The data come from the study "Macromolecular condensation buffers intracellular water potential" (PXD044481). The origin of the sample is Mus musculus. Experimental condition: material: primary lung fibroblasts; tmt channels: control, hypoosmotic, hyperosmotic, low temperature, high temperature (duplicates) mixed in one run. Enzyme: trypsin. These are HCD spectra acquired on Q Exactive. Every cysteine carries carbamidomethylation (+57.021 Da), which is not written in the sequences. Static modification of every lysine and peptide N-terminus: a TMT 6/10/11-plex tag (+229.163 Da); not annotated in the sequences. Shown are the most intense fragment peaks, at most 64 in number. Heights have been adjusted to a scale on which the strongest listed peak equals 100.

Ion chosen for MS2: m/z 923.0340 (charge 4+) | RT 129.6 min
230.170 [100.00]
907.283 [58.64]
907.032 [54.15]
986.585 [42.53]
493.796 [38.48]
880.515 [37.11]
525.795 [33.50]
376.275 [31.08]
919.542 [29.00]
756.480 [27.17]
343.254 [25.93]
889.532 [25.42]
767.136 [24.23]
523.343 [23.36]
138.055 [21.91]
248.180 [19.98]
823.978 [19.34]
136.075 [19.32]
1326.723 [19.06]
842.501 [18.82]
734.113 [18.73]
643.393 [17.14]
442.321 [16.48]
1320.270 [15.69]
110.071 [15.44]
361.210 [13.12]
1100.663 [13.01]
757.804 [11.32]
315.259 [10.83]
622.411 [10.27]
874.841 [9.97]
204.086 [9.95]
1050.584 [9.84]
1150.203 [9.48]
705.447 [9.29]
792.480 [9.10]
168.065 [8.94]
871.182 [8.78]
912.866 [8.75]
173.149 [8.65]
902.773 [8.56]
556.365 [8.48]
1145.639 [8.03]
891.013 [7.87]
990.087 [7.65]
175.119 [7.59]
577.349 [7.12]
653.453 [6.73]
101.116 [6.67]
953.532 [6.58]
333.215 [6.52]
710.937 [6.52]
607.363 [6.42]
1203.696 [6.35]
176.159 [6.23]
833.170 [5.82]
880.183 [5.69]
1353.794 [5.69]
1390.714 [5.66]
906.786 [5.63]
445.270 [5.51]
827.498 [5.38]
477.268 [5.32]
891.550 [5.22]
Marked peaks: 136.08 is immonium Y, 230.17 is cleaved tag, 315.26 is a1, 343.25 is b1, 376.28 is y1, 442.32 is b2, 445.27 is y6-CH4SO(2+), 477.27 is y6(2+), 493.80 is y7-CH4SO(2+), 523.34 is y2, 525.80 is y7(2+), 556.37 is b3, 622.41 is y3, 643.39 is b4, 653.45 is int(PVKV), 705.45 is y4-CH4SO, 734.11 is b14(3+), 756.48 is b5, 767.14 is b15(3+), 792.48 is y5-CH4SO, 823.98 is b11(2+), 842.50 is b17(3+), 880.52 is b18(3+), 889.53 is y6-CH4SO, 891.55 is a6, 907.03 is parent-CH4SO(4+), 907.28 is parent-CH4SO(4+)+i, 912.87 is b19(3+), 919.54 is b6, 953.53 is y6, 986.59 is y7-CH4SO, 1050.58 is y7, 1100.66 is b14(2+), 1145.64 is b8, 1150.20 is b15(2+), 1320.27 is b18(2+), 1326.72 is y10-CH4SO, 1390.71 is y10
Ranking: {"LVNSLYPEGSKPVKVPENPPSM[+15.9949]VFK": "high"}
Elemental formula: C159[13C]16H282N34[15N]4O45S | Precursor mass error: -0.4 ppm | Bond coverage: 16 of 24 | From protein: Transgelin (Tagln, P37804) | Measured neutral mass: 3688.107 Da | Order not fixed by the main ion series: P7-E8, G9-K11, P12-K14, P16-E17, P20-M22